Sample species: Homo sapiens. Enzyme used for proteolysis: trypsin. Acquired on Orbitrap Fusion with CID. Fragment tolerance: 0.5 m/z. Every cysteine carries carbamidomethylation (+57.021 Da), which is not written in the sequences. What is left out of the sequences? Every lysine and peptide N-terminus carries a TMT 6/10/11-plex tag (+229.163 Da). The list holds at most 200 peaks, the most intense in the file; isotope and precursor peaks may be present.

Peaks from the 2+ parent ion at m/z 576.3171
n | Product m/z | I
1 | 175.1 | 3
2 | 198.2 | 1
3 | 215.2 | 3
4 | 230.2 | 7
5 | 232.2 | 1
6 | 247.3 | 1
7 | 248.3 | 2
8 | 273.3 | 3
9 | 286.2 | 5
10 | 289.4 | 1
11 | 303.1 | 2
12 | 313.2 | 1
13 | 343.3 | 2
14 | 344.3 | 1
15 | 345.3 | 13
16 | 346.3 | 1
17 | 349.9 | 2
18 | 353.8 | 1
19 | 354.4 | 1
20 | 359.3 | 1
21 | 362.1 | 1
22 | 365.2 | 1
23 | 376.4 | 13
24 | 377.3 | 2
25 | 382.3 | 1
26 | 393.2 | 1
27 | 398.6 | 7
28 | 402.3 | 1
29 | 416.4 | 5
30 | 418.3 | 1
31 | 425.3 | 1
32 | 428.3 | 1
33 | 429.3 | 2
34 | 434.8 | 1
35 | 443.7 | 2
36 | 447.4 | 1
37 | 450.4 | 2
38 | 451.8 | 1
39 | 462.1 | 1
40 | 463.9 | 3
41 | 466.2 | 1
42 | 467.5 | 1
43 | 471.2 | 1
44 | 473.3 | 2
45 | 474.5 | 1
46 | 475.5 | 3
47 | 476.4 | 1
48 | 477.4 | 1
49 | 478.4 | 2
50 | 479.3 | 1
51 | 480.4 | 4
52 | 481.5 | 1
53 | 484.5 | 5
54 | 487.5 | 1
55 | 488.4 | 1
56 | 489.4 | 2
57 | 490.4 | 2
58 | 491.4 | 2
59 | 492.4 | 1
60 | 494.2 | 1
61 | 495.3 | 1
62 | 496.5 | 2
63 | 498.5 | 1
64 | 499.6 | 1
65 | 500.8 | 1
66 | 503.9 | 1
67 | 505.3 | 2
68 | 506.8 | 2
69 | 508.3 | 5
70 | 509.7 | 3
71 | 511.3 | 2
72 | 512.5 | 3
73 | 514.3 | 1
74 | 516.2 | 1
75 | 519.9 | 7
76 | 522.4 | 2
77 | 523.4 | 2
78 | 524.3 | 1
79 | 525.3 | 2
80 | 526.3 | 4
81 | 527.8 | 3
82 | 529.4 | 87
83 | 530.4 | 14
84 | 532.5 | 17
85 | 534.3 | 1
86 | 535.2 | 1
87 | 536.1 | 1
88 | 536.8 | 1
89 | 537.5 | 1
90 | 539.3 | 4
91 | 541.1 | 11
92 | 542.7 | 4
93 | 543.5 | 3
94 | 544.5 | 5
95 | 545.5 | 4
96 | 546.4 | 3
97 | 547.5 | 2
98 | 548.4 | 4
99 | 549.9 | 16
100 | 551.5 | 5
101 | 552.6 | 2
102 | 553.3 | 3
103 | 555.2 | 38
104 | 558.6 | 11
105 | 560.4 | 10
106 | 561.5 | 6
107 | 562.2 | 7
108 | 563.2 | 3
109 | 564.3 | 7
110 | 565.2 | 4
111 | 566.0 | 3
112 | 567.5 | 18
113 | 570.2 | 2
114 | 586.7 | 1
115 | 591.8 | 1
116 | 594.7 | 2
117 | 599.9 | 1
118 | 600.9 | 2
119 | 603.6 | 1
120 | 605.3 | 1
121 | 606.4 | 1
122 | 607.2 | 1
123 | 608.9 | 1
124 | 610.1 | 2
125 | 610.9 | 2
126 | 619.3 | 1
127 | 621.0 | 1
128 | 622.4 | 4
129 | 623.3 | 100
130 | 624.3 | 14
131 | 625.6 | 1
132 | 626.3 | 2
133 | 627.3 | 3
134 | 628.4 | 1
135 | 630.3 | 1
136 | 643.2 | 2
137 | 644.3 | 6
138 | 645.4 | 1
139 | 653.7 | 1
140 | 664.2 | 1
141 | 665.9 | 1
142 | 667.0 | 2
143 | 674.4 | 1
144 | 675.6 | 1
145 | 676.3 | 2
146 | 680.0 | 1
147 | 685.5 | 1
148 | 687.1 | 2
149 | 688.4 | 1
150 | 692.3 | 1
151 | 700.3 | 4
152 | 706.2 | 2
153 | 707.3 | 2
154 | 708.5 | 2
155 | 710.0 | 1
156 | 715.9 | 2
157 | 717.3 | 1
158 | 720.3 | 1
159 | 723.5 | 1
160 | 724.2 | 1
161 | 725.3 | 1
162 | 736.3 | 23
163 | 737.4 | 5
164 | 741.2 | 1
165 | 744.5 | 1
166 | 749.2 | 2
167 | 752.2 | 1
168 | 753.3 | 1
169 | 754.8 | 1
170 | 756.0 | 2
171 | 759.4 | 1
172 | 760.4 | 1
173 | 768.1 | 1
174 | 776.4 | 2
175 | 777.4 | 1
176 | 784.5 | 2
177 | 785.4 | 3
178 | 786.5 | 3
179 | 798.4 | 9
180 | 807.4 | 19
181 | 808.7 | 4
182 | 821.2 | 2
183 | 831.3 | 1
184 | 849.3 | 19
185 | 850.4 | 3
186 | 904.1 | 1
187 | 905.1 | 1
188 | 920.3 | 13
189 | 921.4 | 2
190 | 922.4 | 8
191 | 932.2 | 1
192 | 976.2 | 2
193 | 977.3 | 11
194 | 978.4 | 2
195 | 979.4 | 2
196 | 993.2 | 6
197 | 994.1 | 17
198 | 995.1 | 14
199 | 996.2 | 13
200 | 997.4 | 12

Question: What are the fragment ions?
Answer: 175.1 (y1), 303.1 (y3), 345.3 (b1), 508.3 (b2), 529.4 (y5), 530.4 (y5 iso1), 567.5 (prec-H2O++), 623.3 (b3), 624.3 (b3 iso1), 627.3 (y6-NH3), 628.4 (y6-NH3 iso1), 644.3 (y6), 645.4 (y6 iso1), 736.3 (b4), 737.4 (b4 iso1), 807.4 (y7), 849.3 (b5), 850.4 (b5 iso1), 920.3 (b6), 921.4 (b6 iso1), 977.3 (b7), 978.4 (b7 iso1)

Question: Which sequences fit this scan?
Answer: DYDILAGR 99%

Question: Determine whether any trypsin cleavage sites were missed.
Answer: No, none.

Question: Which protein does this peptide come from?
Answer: Teneurin-3 (TENM3, Q9P273), residues 2356 to 2363.

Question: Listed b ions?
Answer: b1, b2, b3, b4, b5, b6 and b7.